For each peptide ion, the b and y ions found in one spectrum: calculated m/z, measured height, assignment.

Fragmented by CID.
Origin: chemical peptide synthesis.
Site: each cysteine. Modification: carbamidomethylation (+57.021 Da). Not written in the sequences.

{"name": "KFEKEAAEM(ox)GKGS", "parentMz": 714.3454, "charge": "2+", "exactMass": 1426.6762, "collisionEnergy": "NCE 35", "mzs": [276.171, 291.166, 405.213, 495.223, 533.308, 540.755, 569.266, 624.266, 633.313, 650.298, 661.824, 662.351, 695.303, 733.388, 766.340, 804.425, 895.383, 933.468, 1023.478, 1080.503, 1137.525, 1152.520, 1299.589], "intensities": [70, 10, 130, 140, 210, 30, 50, 320, 1000, 690, 670, 30, 350, 120, 230, 210, 200, 360, 160, 80, 170, 90, 40], "ion": ["b2", "y3", "b3", "y5", "b4", "b9²⁺", "b10²⁺", "y6", "b11²⁺", "y12²⁺", "b12²⁺", "b5", "y7", "b6", "y8", "b7", "y9", "b8", "y10", "b9", "b10", "y11", "y12"]}

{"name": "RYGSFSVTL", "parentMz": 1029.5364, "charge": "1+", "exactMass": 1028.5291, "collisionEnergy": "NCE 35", "mzs": [320.172, 377.193, 419.250, 464.225, 566.318, 611.294, 653.350, 698.326, 710.372, 797.394, 873.435, 898.442], "intensities": [90, 30, 50, 120, 280, 190, 120, 260, 40, 330, 90, 1000], "ion": ["b2", "b3", "y4", "b4", "y5", "b5", "y6", "b6", "y7", "b7", "y8", "b8"]}

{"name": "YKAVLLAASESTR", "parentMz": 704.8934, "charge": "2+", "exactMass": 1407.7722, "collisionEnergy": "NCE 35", "mzs": [276.167, 292.166, 344.723, 361.177, 363.199, 380.242, 417.719, 459.276, 462.271, 474.261, 492.241, 523.796, 559.314, 567.314, 575.355, 579.273, 623.362, 650.310, 688.439, 721.348, 759.476, 830.513, 834.432, 917.545, 947.516, 1046.584, 1117.621, 1133.620, 1234.668], "intensities": [35, 153, 71, 24, 153, 35, 59, 47, 212, 82, 165, 35, 71, 47, 294, 506, 212, 776, 1000, 776, 494, 318, 847, 188, 929, 459, 694, 71, 129], "ion": ["y2", "b2", "b6²⁺", "y7²⁺", "y3", "b7²⁺", "y8²⁺", "b9²⁺", "b4", "y9²⁺", "y4", "y10²⁺", "y11²⁺", "b11²⁺", "b5", "y5", "y12²⁺", "y6", "b6", "y7", "b7", "b8", "y8", "b9", "y9", "y10", "y11", "b11", "b12"]}

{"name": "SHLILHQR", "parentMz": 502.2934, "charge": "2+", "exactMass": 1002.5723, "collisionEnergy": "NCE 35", "mzs": [175.119, 225.098, 226.137, 277.164, 282.679, 303.178, 333.706, 338.182, 390.248, 415.238, 440.236, 451.266, 458.777, 553.320, 564.350, 666.405, 701.409, 779.489, 829.468], "intensities": [100, 640, 60, 10, 30, 170, 60, 650, 60, 50, 430, 300, 180, 570, 220, 870, 160, 1000, 110], "ion": ["y1", "b2", "b4²⁺", "y4²⁺", "b5²⁺", "y2", "y5²⁺", "b3", "y6²⁺", "b7²⁺", "y3", "b4", "y7²⁺", "y4", "b5", "y5", "b6", "y6", "b7"]}

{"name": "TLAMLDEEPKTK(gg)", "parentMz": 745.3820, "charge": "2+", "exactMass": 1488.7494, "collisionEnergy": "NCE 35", "mzs": [215.139, 261.156, 286.176, 362.203, 417.217, 490.298, 530.301, 537.277, 587.351, 602.798, 615.308, 638.316, 645.328, 694.858, 716.394, 774.370, 845.436, 903.413, 960.463, 1000.466, 1073.547, 1128.561, 1204.588, 1229.608, 1275.625], "intensities": [30, 60, 130, 80, 80, 60, 120, 40, 1000, 90, 20, 360, 110, 30, 260, 70, 230, 240, 570, 20, 270, 30, 100, 70, 80], "ion": ["b2", "y1", "b3", "y2", "b4", "y3", "b5", "y8²⁺", "y4", "y9²⁺", "b11²⁺", "y10²⁺", "b6", "y11²⁺", "y5", "b7", "y6", "b8", "y7", "b9", "y8", "b10", "y9", "b11", "y10"]}

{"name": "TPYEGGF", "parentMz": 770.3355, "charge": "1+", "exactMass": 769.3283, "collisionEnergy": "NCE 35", "mzs": [280.129, 362.171, 409.172, 491.214, 548.235, 572.235, 605.257, 669.288], "intensities": [100, 350, 50, 810, 330, 340, 1000, 300], "ion": ["y3", "b3", "y4", "b4", "b5", "y5", "b6", "y6"]}

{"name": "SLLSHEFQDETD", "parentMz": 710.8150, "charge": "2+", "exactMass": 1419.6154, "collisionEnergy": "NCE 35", "mzs": [235.092, 314.207, 364.135, 401.239, 407.708, 479.162, 510.699, 529.251, 538.298, 554.215, 593.772, 607.221, 610.757, 644.296, 667.341, 754.289, 814.409, 883.332, 942.468, 1020.391, 1057.495, 1107.422, 1186.537, 1220.507], "intensities": [170, 20, 40, 30, 10, 70, 20, 100, 60, 20, 180, 110, 120, 1000, 190, 40, 170, 80, 410, 100, 120, 70, 380, 20], "ion": ["y2", "b3", "y3", "b4", "b7²⁺", "y4", "y8²⁺", "b9²⁺", "b5", "y9²⁺", "b10²⁺", "y5", "y10²⁺", "b11²⁺", "b6", "y6", "b7", "y7", "b8", "y8", "b9", "y9", "b10", "y10"]}

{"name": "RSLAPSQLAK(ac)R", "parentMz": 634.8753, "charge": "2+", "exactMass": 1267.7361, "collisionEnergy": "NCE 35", "mzs": [244.140, 306.677, 329.206, 345.224, 357.224, 372.722, 416.262, 421.248, 427.248, 428.262, 456.767, 462.767, 513.309, 525.314, 529.346, 547.819, 556.825, 612.346, 657.404, 740.405, 744.436, 841.489, 853.489, 912.526, 924.526, 1025.610, 1094.632, 1112.642], "intensities": [120, 10, 180, 100, 160, 70, 120, 70, 80, 680, 100, 70, 60, 110, 240, 100, 80, 540, 110, 380, 120, 1000, 550, 420, 910, 430, 990, 980], "ion": ["b2", "b6²⁺", "y5²⁺", "y2", "b3", "y6²⁺", "y3", "y7²⁺", "b8²⁺", "b4", "y8²⁺", "b9²⁺", "y9²⁺", "b5", "y4", "b10²⁺", "y10²⁺", "b6", "y5", "b7", "y6", "y7", "b8", "y8", "b9", "y9", "b10", "y10"]}

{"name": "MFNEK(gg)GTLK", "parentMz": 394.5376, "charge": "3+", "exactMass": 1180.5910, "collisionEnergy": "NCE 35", "mzs": [147.113, 209.637, 260.197, 279.116, 330.706, 361.245, 382.673, 411.184, 418.266, 452.248, 461.708, 518.250, 522.202, 525.783, 660.404, 789.446], "intensities": [190, 30, 140, 90, 220, 180, 640, 30, 560, 530, 70, 70, 100, 1000, 60, 30], "ion": ["y1", "y4²⁺", "y2", "b2", "y5²⁺", "y3", "b5²⁺", "b6²⁺", "y4", "y7²⁺", "b7²⁺", "b8²⁺", "b4", "y8²⁺", "y5", "y6"]}

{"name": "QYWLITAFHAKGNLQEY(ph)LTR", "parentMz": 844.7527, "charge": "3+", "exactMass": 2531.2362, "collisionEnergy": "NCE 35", "mzs": [276.167, 292.129, 316.644, 389.251, 445.194, 478.208, 501.736, 558.758, 580.798, 587.269, 591.293, 616.317, 632.280, 651.316, 680.364, 686.835, 704.377, 708.875, 755.364, 761.323, 765.896, 822.438, 828.898, 864.417, 876.461, 886.468, 889.382, 914.941, 950.989, 971.483, 1002.466, 1023.530, 1028.025, 1072.504, 1116.509, 1121.064, 1129.046, 1160.589, 1173.530, 1179.570, 1202.596, 1231.626, 1301.625, 1359.721, 1372.662], "intensities": [20, 60, 50, 20, 20, 110, 20, 30, 20, 40, 60, 10, 90, 160, 50, 260, 70, 30, 300, 90, 50, 100, 470, 480, 20, 20, 20, 570, 20, 980, 100, 20, 480, 80, 90, 1000, 10, 20, 200, 20, 50, 20, 20, 10, 30], "ion": ["y2", "b2", "y4²⁺", "y3", "y6²⁺", "b3", "y7²⁺", "y8²⁺", "b9²⁺", "y9²⁺", "b4", "b10²⁺", "y4", "y10²⁺", "b11²⁺", "y11²⁺", "b5", "b12²⁺", "y12²⁺", "y5", "b13²⁺", "b14²⁺", "y13²⁺", "y14²⁺", "b7", "b15²⁺", "y6", "y15²⁺", "b16²⁺", "y16²⁺", "y7", "b8", "y17²⁺", "b17²⁺", "y8", "y18²⁺", "b18²⁺", "b9", "y9", "b19²⁺", "y19²⁺", "b10", "y10", "b11", "y11"]}

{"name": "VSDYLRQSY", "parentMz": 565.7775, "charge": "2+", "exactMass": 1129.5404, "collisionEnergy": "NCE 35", "mzs": [182.081, 187.108, 269.113, 277.140, 302.135, 367.695, 397.172, 415.214, 431.725, 465.198, 472.727, 475.241, 516.243, 553.273, 578.282, 666.357, 734.383, 829.420, 862.442, 944.447, 949.474, 1031.479], "intensities": [200, 160, 240, 40, 210, 20, 130, 40, 70, 190, 110, 1000, 150, 760, 240, 760, 350, 400, 440, 840, 580, 280], "ion": ["y1", "b2", "y2", "y4²⁺", "b3", "b6²⁺", "y3", "y6²⁺", "b7²⁺", "b4", "y7²⁺", "b8²⁺", "y8²⁺", "y4", "b5", "y5", "b6", "y6", "b7", "y7", "b8", "y8"]}

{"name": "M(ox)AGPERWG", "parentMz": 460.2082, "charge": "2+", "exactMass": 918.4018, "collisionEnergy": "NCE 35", "mzs": [219.080, 262.119, 276.101, 322.661, 329.652, 351.172, 373.154, 386.690, 418.220, 422.692, 502.197, 547.262, 644.315, 658.298, 701.337, 772.374], "intensities": [580, 80, 190, 50, 80, 140, 20, 50, 200, 470, 50, 30, 660, 190, 1000, 90], "ion": ["b2", "y2", "b3", "y5²⁺", "b6²⁺", "y6²⁺", "b4", "y7²⁺", "y3", "b7²⁺", "b5", "y4", "y5", "b6", "y6", "y7"]}

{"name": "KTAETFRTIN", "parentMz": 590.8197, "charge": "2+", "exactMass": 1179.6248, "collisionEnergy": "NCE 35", "mzs": [230.150, 246.145, 301.187, 376.208, 417.727, 430.230, 468.251, 476.248, 503.294, 524.793, 531.277, 650.362, 678.346, 751.410, 834.447, 880.452, 935.495, 951.489, 1048.579, 1052.537], "intensities": [42, 14, 28, 28, 70, 70, 127, 42, 296, 1000, 268, 169, 28, 352, 169, 239, 85, 493, 70, 747], "ion": ["b2", "y2", "b3", "y6²⁺", "b7²⁺", "b4", "b8²⁺", "y8²⁺", "y4", "b9²⁺", "b5", "y5", "b6", "y6", "b7", "y7", "b8", "y8", "b9", "y9"]}

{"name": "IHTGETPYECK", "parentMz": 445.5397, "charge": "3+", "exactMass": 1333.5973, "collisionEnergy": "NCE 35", "mzs": [251.150, 307.143, 320.158, 348.655, 352.198, 368.685, 399.179, 409.219, 436.186, 492.211, 514.738, 538.262, 542.734, 594.753, 599.249, 611.264, 639.310, 696.302], "intensities": [40, 50, 270, 1000, 20, 90, 100, 20, 250, 10, 20, 70, 90, 40, 160, 20, 430, 260], "ion": ["b2", "y2", "b6²⁺", "y5²⁺", "b3", "b7²⁺", "y6²⁺", "b4", "y3", "y8²⁺", "b9²⁺", "b5", "y9²⁺", "b10²⁺", "y4", "y10²⁺", "b6", "y5"]}